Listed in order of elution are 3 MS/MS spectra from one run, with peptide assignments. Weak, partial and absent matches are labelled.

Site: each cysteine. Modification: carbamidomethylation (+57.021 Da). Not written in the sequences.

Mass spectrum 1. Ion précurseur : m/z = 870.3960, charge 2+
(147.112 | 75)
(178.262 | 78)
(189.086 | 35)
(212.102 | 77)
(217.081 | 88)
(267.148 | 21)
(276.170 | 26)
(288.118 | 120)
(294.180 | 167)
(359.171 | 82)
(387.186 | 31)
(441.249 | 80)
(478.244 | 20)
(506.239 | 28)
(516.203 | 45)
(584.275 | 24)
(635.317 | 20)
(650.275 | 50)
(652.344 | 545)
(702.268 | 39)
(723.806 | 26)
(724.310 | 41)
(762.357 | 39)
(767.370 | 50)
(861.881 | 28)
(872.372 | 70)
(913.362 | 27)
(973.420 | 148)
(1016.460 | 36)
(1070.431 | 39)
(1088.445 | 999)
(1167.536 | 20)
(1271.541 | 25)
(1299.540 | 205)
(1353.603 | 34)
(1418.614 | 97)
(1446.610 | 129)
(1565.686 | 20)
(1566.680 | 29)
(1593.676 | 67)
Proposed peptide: none found

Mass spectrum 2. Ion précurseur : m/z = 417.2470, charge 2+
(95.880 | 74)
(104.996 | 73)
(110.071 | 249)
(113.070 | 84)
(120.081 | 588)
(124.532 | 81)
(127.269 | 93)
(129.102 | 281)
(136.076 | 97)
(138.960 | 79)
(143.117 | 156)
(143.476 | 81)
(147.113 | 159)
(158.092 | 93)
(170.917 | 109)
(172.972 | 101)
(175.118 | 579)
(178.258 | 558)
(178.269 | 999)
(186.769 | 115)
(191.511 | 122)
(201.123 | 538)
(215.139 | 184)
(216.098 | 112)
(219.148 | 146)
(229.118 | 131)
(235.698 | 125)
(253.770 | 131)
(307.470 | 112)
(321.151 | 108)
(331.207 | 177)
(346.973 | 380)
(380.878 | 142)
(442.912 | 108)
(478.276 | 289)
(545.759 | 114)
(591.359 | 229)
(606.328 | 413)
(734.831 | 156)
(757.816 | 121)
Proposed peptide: none found

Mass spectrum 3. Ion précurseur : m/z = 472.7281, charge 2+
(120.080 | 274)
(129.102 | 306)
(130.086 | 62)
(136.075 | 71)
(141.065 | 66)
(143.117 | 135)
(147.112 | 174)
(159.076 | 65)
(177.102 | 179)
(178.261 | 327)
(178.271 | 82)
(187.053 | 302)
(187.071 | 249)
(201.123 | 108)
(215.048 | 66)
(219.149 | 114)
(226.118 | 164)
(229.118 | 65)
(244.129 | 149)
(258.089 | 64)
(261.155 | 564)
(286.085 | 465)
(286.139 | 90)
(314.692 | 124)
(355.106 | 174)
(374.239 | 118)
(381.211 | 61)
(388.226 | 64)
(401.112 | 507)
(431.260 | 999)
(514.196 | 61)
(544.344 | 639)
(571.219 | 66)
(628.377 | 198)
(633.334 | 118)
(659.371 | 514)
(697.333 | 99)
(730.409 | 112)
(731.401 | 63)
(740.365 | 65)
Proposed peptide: no confident match

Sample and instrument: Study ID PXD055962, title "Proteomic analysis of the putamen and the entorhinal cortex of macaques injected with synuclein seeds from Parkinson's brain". Baboons were injected in the striatum with small or large alpha-synuclein proteopathic seeds purified from Parkinson's disease brains to study prion-like spreading in primates. Proteomics of the putamen (local) and entorhinal cortex (distant) was performed to assess temporal and spatial responses to seed injection. Putamen and entorhinal cortex patches lysed in RIPA; 5 µg protein short SDS-PAGE, in-gel trypsin digestion, peptide extraction; label-free LC-MS/MS on Orbitrap Fusion Lumos. The digest was prepared with trypsin. Recorded with HCD fragmentation (instrument: Orbitrap Fusion Lumos).